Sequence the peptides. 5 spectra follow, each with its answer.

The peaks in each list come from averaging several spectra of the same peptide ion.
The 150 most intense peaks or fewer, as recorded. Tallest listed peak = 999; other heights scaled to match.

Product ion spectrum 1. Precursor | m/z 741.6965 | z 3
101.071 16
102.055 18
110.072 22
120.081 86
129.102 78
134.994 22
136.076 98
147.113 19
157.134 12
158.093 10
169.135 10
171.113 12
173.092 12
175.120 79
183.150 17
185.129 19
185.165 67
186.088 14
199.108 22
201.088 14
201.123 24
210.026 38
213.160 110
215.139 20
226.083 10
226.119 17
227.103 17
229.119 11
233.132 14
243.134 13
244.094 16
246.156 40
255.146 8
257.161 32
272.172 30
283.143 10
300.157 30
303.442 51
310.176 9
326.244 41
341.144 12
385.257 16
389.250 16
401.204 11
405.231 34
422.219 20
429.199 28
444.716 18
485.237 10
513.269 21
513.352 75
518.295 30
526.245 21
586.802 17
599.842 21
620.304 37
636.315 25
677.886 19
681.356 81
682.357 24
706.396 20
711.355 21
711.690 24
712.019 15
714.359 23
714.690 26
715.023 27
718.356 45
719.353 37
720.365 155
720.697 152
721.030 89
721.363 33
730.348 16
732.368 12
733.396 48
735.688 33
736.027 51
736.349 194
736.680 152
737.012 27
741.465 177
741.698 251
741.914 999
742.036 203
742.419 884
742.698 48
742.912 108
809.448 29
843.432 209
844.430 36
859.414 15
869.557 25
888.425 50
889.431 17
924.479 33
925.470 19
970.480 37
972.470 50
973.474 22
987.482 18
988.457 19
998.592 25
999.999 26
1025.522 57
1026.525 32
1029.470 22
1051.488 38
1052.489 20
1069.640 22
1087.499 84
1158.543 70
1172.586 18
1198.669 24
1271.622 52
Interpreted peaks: imm E at 102.06 | imm F at 120.08 | imm Y at 136.08 | y1-NH3 at 158.09 | y1 at 175.12 | a2 at 233.13 | y3 at 389.25 | y6++ at 405.23 | b7++ at 444.72 | y8++ at 513.27 | y4 at 518.30 | b8++ at 526.25 | y9++ at 586.80 | y5 at 681.36 | y5 13C at 682.36 | precursor-CH4SO+++ at 720.37 | precursor-CH4SO+++ 13C at 720.70 | precursor-CH4SO+++ 13C2 at 721.03 | precursor-CH4SO+++ 13C3 at 721.36 | precursor-H2O+++ at 735.69 | precursor-NH3+++ at 736.03 | precursor+++ at 741.70 | precursor+++ 13C at 742.04 | y6 at 809.45 | b7 at 888.43 | b7 13C at 889.43 | y7 at 924.48 | y7 13C at 925.47 | b8-CH4SO at 987.48 | y8 at 1025.52 | y8 13C at 1026.53 | b8 at 1051.49 | b8 13C at 1052.49 | y9 at 1172.59
Top hit: M(+15.99)IIRDENYFTDKYELTR - 0.99
Mods: oxidation on M1
Protein match: Tellurite methyltransferase (tehB, P25397)
Order not shown by the fragments: M1-N7, L15-T16

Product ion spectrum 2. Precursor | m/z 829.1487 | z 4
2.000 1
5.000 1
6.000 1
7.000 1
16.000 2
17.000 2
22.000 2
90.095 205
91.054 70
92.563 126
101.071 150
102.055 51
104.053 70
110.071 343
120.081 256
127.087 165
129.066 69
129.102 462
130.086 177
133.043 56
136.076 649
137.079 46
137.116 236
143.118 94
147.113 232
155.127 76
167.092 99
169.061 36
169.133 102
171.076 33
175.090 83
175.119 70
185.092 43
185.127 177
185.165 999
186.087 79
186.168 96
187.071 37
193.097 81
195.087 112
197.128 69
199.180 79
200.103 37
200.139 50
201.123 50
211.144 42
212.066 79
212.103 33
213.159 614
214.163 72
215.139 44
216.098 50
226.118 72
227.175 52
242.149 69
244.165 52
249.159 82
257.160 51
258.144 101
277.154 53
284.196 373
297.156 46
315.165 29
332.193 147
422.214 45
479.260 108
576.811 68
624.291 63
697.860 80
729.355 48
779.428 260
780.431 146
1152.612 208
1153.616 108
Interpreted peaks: imm Q at 101.07 | imm M at 104.05 | imm H at 110.07 | imm F at 120.08 | y1-H2O at 129.10 | y1-NH3 at 130.09 | imm C(cam) at 133.04 | imm Y at 136.08 | imm Y 13C at 137.08 | y1 at 147.11 | int. GH-CO at 167.09 | a2 at 185.17 | int. GQ at 186.09 | a2 13C at 186.17 | int. GH at 195.09 | b2 at 213.16 | b2 13C at 214.16 | int. QP at 226.12 | int. LY-CO at 249.16 | y2-H2O at 257.16 | y2-NH3 at 258.14 | int. LY at 277.15 | b3 at 284.20 | int. QPA at 297.16 | y3-NH3 at 315.17 | y3 at 332.19 | y4 at 479.26 | y10++ at 576.81 | y12++ at 697.86 | y6 at 729.36 | y10 at 1152.61 | y10 13C at 1153.62
Top hit: LVAMGGIGHTSC(+57.02)LYTDQDNQPARVSYFGQK - 0.90
Mods: carbamidomethylation on C12
Protein match: Bifunctional aldehyde-alcohol dehydrogenase AdhE (adhE, P0A9Q7)
Order not shown by the fragments: L1-V2, M4-D18, N19-Q20, P21-V24, S25-Y26, G28-Q29

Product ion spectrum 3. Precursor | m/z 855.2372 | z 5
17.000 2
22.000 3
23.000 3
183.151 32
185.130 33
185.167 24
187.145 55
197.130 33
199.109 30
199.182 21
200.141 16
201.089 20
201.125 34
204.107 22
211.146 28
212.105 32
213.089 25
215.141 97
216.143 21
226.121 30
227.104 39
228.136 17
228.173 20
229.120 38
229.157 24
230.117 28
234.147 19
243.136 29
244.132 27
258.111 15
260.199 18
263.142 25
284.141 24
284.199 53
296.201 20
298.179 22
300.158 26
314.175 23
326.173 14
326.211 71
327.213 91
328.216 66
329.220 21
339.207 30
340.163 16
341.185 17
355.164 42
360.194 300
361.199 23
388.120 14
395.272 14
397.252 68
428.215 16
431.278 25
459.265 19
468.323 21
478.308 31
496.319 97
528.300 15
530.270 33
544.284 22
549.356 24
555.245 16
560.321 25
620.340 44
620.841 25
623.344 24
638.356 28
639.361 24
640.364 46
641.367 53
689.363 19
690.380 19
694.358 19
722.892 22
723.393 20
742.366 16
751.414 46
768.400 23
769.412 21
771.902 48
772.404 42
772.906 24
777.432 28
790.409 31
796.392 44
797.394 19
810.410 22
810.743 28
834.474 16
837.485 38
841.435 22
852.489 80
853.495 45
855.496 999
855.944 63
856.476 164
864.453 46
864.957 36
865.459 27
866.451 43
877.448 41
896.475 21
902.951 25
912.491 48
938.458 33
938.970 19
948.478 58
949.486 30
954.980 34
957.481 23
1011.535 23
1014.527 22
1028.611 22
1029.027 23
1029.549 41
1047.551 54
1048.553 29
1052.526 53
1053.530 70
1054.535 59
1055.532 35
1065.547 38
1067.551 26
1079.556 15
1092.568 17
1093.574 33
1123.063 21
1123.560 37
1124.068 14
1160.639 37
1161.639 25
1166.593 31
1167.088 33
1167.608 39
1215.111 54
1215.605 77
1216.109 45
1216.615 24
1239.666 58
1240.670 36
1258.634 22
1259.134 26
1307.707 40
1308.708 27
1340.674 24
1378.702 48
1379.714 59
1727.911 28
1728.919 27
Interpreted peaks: a2 at 187.15 | b2-H2O at 197.13 | b2 at 215.14 | b2 13C at 216.14 | a3 at 284.20 | int. PEQ at 355.16 | y4 at 431.28 | y14+++ at 544.28 | int. PEQAE at 555.25 | y5 at 560.32 | b11++ at 620.34 | b11++ 13C at 620.84 | y6 at 689.36 | y13++ at 722.89 | y13++ 13C at 723.39 | y7 at 790.41 | y22+++ at 810.41 | y22+++ 13C at 810.74 | y15++ at 864.45 | y15++ 13C at 864.96 | y15++ 13C2 at 865.46 | y8 at 877.45 | y9 at 948.48 | y9 13C at 949.49 | y18++ at 1029.03 | y10-H2O at 1029.55 | y10 at 1047.55 | y10 13C at 1048.55 | y19++ at 1079.56 | y20++ at 1123.06 | y20++ 13C at 1123.56 | y20++ 13C2 at 1124.07 | y11 at 1160.64 | y11 13C at 1161.64 | y21++ at 1166.59 | y21++ 13C at 1167.09 | y21++ 13C2 at 1167.61 | y22++ at 1215.11 | y22++ 13C at 1215.61 | y22++ 13C2 at 1216.11 | y22++ 13C3 at 1216.62 | b11 at 1239.67 | b11 13C at 1240.67 | y23++ at 1258.63 | y23++ 13C at 1259.13 | y12 at 1307.71 | y12 13C at 1308.71 | y15 at 1727.91 | y15 13C at 1728.92
Top hit: LTPEQAEQIKTLLQYSPSSTNSQPWHFIVASTEEGKAR - 0.99
Mods: none
Protein match: Oxygen-insensitive NAD(P)H nitroreductase (nfsB, P38489)
Order not shown by the fragments: L1-T2, P3-T11, L12-Y15, N21-Q23, G35-R38

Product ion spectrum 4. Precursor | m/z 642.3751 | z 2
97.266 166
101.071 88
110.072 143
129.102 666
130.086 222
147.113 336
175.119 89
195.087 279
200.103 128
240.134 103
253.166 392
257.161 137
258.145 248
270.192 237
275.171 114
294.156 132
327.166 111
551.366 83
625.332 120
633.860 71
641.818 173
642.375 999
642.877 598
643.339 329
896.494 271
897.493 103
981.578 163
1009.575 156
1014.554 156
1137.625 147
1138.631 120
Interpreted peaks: imm Q at 101.07 | y1-H2O at 129.10 | y1-NH3 at 130.09 | y1 at 147.11 | b2-NH3 at 253.17 | y2-H2O at 257.16 | y2-NH3 at 258.15 | b2 at 270.19 | y2 at 275.17 | b5 at 551.37 | precursor-NH3++ at 633.86 | precursor++ at 642.38 | precursor++ 13C at 642.88 | b9 at 896.49 | b9 13C at 897.49 | a10 at 981.58 | b10 at 1009.58 | y10 at 1014.55
Top hit: LRPALSSGNLQK - 0.90
Mods: none
Protein match: Probable malonic semialdehyde reductase RutE (rutE, P75894)
Order not shown by the fragments: L1-R2, P3-L5, S6-N9

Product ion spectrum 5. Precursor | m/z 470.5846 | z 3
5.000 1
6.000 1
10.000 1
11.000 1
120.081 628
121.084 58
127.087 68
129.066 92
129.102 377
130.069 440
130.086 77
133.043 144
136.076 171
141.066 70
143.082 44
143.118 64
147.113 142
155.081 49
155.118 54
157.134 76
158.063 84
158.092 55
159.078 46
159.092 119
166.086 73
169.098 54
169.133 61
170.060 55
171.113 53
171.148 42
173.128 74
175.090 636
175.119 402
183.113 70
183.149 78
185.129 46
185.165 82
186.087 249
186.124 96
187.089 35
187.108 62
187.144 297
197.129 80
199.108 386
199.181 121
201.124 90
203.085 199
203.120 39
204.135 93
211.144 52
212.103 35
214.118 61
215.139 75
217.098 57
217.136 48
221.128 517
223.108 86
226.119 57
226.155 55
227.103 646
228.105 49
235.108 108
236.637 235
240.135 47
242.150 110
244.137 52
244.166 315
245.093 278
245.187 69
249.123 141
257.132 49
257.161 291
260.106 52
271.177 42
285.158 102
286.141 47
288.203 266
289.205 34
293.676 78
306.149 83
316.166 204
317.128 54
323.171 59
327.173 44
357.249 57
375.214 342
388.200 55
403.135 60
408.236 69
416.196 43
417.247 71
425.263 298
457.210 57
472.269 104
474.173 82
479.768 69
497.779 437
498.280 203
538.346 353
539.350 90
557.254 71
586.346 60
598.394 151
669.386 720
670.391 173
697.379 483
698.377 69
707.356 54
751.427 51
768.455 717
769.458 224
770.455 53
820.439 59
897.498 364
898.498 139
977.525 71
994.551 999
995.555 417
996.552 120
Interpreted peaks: y1-NH3 at 158.09 | a2 at 175.09 | y1 at 175.12 | int. AGG at 186.09 | int. AGG 13C at 187.09 | b2 at 203.09 | int. GGV at 214.12 | b3 at 260.11 | y2-NH3 at 271.18 | int. AGGV at 285.16 | y2 at 288.20 | y2 13C at 289.21 | b4 at 317.13 | a5 at 388.20 | y3-NH3 at 408.24 | b5 at 416.20 | y3 at 425.26 | int. PEVM at 457.21 | y8++ at 497.78 | y8++ 13C at 498.28 | y4 at 538.35 | y4 13C at 539.35 | y5 at 669.39 | y5 13C at 670.39 | int. PEVMLH at 707.36 | y6-NH3 at 751.43 | y6 at 768.46 | y6 13C at 769.46 | y6 13C2 at 770.46 | y7 at 897.50 | y7 13C at 898.50 | y8-NH3 at 977.53 | y8 at 994.55 | y8 13C at 995.56 | y8 13C2 at 996.55
Top hit: MAGGVPEVMLHLR - 0.99
Mods: none
Protein match: D-xylonate dehydratase YjhG (yjhG, P39358)
Order not shown by the fragments: M1-A2

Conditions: Source organism: Escherichia coli. The fragments were produced by HCD.